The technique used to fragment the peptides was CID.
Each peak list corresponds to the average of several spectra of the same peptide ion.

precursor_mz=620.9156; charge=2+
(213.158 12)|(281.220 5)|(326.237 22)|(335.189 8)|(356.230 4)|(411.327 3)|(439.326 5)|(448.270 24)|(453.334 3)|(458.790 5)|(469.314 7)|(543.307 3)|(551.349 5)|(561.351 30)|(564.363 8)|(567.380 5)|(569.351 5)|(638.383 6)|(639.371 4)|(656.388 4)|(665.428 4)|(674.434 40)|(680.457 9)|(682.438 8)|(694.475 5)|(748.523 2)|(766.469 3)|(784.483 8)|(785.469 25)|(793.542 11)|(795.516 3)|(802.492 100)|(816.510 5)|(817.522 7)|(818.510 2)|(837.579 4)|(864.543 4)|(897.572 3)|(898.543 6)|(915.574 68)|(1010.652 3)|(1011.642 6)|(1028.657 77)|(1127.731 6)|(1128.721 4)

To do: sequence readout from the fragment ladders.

Converting the precursor at m/z 620.9156 (2+) to neutral mass gives 1239.817 Da.

Take water plus a proton (19.018) as the start and read the y series from the C-terminus:
y(n) 335.189: +316.171 = an open gap
y(n) 448.270: +113.081 = L/I
y(n) 561.351: +113.081 = L/I
y(n) 674.434: +113.083 = L/I
y(n) 802.492: +128.058 = Q
y(n) 915.574: +113.082 = L/I
y(n) 1028.657: +113.083 = L/I
y(n) 1127.731: +99.074 = V
How far from the last y ion to MH+? 113.09 = L/I

b ions read from the N-terminal end; the starting point is a proton (1.007):
b2 213.158: +212.151 = possibly L/I + V (order not shown)
b3 326.237: +113.079 = L/I
b4 439.326: +113.089 = L/I
b5 567.380: +128.054 = Q
b6 680.457: +113.077 = L/I
b7 793.542: +113.085 = L/I

These steps get as far as LVLLQLLL[gap 316.171], leaving the gaps open. Leu and Ile weigh the same, so both are written L.

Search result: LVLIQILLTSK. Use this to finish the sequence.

316.171 = TSK (calculated 316.175)
The whole peptide comes to 1239.817 Da, against 1239.817 measured.

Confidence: 0.99
Assignments: 213.158 is b2, 326.237 is b3, 335.189 is y3, 411.327 is a4, 439.326 is b4, 448.270 is y4, 561.351 is y5, 564.363 is y10++, 567.380 is b5, 674.434 is y6, 680.457 is b6, 784.483 is y7-H2O, 785.469 is y7-NH3, 793.542 is b7, 802.492 is y7, 897.572 is y8-H2O, 898.543 is y8-NH3, 915.574 is y8, 1010.652 is y9-H2O, 1011.642 is y9-NH3, 1028.657 is y9, 1127.731 is y10, 1128.721 is y10 13C